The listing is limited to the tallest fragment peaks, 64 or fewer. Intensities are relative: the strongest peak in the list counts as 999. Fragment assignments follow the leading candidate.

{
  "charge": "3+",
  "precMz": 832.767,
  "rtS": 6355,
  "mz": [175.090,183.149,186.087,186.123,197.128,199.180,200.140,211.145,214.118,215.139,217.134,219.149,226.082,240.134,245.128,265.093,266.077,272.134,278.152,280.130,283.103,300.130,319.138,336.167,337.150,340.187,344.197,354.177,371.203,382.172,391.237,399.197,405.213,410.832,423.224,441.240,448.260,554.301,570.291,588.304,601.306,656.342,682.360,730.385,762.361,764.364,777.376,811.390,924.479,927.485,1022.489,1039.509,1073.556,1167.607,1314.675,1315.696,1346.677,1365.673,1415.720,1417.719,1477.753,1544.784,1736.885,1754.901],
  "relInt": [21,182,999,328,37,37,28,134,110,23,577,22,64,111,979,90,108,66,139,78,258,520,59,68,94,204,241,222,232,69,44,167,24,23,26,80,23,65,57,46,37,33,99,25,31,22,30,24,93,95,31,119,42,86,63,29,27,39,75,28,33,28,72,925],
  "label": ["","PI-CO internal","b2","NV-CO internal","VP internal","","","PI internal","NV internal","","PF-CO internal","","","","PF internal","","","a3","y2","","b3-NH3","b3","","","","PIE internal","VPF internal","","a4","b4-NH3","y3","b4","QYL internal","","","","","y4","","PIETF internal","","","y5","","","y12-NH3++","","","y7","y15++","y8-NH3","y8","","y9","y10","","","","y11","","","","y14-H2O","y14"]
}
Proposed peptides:
  GQNVPFVPIETFKDIEQYLMK [0.99]
Formula: C116H178N26O33S; Theoretical neutral mass: 2495.2770 Da; Organism: Priestia megaterium; Precursor neutral mass: 2495.279 Da

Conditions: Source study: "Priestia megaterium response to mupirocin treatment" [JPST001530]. This sample is of Priestia megaterium NBRC 15308 = ATCC 14581 origin. Sample conditions: strain: NBRC 15308 (ATCC 14581). Proteolysis was carried out with trypsin. Instrument used: Q Exactive.